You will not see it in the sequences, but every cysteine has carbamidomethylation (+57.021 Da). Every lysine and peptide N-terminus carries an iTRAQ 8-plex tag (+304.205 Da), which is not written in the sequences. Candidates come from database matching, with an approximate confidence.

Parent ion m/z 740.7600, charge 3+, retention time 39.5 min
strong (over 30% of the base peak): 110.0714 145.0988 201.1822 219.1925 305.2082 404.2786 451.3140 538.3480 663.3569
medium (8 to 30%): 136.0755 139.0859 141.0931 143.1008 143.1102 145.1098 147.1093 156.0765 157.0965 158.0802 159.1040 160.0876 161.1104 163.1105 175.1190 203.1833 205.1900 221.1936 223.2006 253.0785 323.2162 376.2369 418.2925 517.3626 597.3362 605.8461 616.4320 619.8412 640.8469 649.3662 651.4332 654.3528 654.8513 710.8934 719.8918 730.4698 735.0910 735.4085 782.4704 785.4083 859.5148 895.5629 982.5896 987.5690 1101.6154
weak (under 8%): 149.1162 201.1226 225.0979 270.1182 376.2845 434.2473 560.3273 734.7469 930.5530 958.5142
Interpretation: VLVNEAGNHSLMISK (high, 99%)
PTMs: only the fixed ones; Formula: C83[13C]14H166N26[15N]2O28S; Monoisotopic mass: 2219.2557 Da; Share of listed intensity explained: 50%; Residues whose order the peaks leave open: none
Assigned peaks: {"imm. H": 110.0714, "SL internal": 201.1226, "HS internal": 225.0979, "a1": 376.2845, "b1": 404.2786, "y1": 451.3140, "b2": 517.3626, "y2": 538.3480, "y7(2+)": 560.3273, "b3": 616.4320, "b9(2+)": 619.8412, "y3": 651.4332, "b10-H2O(2+)": 654.3528, "b10-NH3(2+)": 654.8513, "b10(2+)": 663.3569, "b11-H2O(2+)": 710.8934, "b11(2+)": 719.8918, "b4": 730.4698, "precursor-H2O(3+)": 734.7469, "precursor-NH3(3+)": 735.0910, "y4": 782.4704, "b12(2+)": 785.4083, "b5": 859.5148, "y5": 895.5629, "b6": 930.5530, "y6": 982.5896, "b7": 987.5690, "b8": 1101.6154}

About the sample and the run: This sample is of Penaeus vannamei origin. Sample conditions: material: hepatopancreas; treatment: white spot syndrome virus infection; time: 12 h post infection. Enzyme: trypsin. Data were collected on Q Exactive HF.